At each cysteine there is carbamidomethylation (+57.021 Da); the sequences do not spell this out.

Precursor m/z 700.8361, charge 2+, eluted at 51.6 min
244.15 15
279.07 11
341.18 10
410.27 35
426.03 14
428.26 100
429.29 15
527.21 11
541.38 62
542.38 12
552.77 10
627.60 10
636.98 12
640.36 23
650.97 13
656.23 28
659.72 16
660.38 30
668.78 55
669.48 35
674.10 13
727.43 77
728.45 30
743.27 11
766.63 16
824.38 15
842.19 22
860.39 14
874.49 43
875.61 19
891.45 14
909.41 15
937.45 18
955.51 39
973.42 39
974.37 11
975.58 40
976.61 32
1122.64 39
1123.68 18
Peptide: M[+15.9949]MM[+15.9949]TFSVIPSPK
Estimated probability: 0.60
Alternatives: MM[+15.9949]M[+15.9949]TFSVIPSPK, 0.35
Annotated peaks, assuming the first: y2 = 244.15, b2 = 279.07, y4-H2O = 410.27, b3 = 426.03, y4 = 428.26, y4 M+1 = 429.29, b4 = 527.21, y5 = 541.38, y5 M+1 = 542.38, y10-H2O 2+ = 552.77, y11 2+ = 627.60, y6 = 640.36, b5-H2O = 656.23, b5 = 674.10, y7 = 727.43, y7 M+1 = 728.45, b6-H2O = 743.27, b7 = 860.39, y8 = 874.49, y8 M+1 = 875.61, b8-H2O = 955.51, b8 = 973.42, b8 M+1 = 974.37, y9 = 975.58, y9 M+1 = 976.61, y10 = 1122.64, y10 M+1 = 1123.68

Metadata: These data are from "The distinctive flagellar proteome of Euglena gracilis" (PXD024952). The specimen is from Euglena gracilis. Recorded for this sample: strain: Z1; medium: Hutner's medium; material: flagellar fraction. The proteins were cleaved with trypsin. Instrument used: LTQ Orbitrap Velos. Fragmentation used: CID. Low-resolution MS/MS; allow 0.5 m/z on fragment masses.